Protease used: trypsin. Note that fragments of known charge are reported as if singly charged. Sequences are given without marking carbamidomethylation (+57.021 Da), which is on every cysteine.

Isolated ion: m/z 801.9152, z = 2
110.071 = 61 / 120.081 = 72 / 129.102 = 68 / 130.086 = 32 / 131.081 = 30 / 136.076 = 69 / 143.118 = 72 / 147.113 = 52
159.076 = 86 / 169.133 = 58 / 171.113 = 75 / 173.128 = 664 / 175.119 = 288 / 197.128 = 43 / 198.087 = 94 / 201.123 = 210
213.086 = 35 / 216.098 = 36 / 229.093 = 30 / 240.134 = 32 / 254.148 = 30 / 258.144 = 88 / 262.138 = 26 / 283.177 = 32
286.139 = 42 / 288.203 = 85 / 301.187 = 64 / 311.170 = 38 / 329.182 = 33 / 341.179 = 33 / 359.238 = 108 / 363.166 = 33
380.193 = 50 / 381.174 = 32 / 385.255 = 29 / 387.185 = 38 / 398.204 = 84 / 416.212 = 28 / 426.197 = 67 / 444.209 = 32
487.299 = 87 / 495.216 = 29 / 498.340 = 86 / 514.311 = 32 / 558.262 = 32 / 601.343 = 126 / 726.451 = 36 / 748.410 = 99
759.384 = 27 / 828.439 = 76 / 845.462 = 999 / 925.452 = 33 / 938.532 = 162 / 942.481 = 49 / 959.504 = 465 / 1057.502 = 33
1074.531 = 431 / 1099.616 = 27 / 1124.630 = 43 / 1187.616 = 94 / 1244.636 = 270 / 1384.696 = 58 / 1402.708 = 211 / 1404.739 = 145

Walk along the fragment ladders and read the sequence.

The precursor's neutral mass is 1601.816 Da, given m/z 801.9152 and charge 2+.

Take water plus a proton (19.018) as the start and read the y series from the C-terminus:
y1 175.119: +156.101 = R
y2 288.203: +113.084 = L/I
y3 359.238: +71.035 = A
y4 487.299: +128.061 = Q
y5 601.343: +114.044 = N
y6 748.410: +147.067 = F
y7 845.462: +97.052 = P
y8 959.504: +114.042 = N
y9 1074.531: +115.027 = D
y10 1187.616: +113.085 = L/I
y11 1244.636: +57.020 = G
y13 1402.708: +158.072 = a gap that may be A + S, or G + T (this step gives no order)
How far from the last y ion to MH+? 200.12 = a gap that may be L/I + S, or T + V (this step gives no order)

The b ladder begins at 1.007 (a proton) and is read from the N-terminus:
b2 201.123: +200.116 = a gap that may be L/I + S, or T + V (this step gives no order)
b3 258.144: +57.021 = G
b5 416.212: +158.068 = a gap that may be A + S, or G + T (this step gives no order)

Given the precursor mass, the b ion at 258.144 and the y ion at 1244.636 break bonds that are 101.05 apart: T

So far the sequence reads [gap 200.116]GTGLDNPFNQALR, with masses in place of the unread parts. I and L are not distinguished.

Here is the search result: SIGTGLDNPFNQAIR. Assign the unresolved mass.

The gap of 200.116 is SI, calculated 200.116.
Total: 1601.816 Da calculated, 1601.816 Da from the precursor.

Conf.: almost certain
Explained peaks: {"y(1)": 175.119, "y(2)": 288.203, "y(3)": 359.238, "y(4)": 487.299, "y(5)": 601.343, "y(6)": 748.410, "y(7)": 845.462, "y(8)": 959.504, "y(9)": 1074.531, "y(10)": 1187.616, "y(11)": 1244.636, "y(13)": 1402.708, "b(2)": 201.123, "b(3)": 258.144, "b(5)": 416.212, "y(7)-NH3": 828.439, "y(8)-NH3": 942.481, "y(9)-NH3": 1057.502, "y(13)-H2O": 1384.696, "b(3)-H2O": 240.134, "b(4)-H2O": 341.179, "b(5)-H2O": 398.204, "a(2)": 173.128, "internal GT-CO": 131.081, "internal IG-CO": 143.118, "internal GT": 159.076, "internal IG": 171.113, "internal GTG-H2O": 198.087, "internal GTG": 216.098, "internal GLD": 286.139, "internal IGTG": 329.182, "internal TGLD": 387.185, "internal PFNQA": 558.262, "imm(F)": 120.081}